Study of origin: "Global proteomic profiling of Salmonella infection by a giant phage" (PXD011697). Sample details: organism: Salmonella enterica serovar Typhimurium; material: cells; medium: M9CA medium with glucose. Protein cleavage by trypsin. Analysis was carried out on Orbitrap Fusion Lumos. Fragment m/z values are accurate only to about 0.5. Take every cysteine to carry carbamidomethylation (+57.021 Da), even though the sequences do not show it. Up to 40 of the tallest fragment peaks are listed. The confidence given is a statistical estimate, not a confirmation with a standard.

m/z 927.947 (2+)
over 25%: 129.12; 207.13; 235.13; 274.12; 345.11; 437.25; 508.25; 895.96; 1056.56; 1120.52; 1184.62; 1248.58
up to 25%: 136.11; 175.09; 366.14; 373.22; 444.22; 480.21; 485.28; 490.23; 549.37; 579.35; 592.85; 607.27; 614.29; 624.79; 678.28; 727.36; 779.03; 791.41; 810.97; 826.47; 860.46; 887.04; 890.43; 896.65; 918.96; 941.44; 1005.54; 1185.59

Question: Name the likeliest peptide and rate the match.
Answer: AYSDAVKDDVLEM(ox)NIR
How sure: 0.99

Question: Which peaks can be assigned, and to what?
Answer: 175.09: y1 | 549.37: y4 | 678.28: y5 | 791.41: y6 | 890.43: y7 | 1005.54: y8 | 1120.52: y9 | 1248.58: y10 | 624.79: y10++ | 810.97: y14++ | 235.13: b2 | 437.25: b4 | 508.25: b5 | 607.27: b6 | 727.36: b13++ | 490.23: b5-H2O | 207.13: a2 | 480.21: a5 | 579.35: a6 | 918.96: parent-H2O++ | 136.11: imm(Y)

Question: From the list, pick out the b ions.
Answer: b2, b4, b5, b6 and b13.

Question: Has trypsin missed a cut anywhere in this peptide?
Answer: 1, after K7.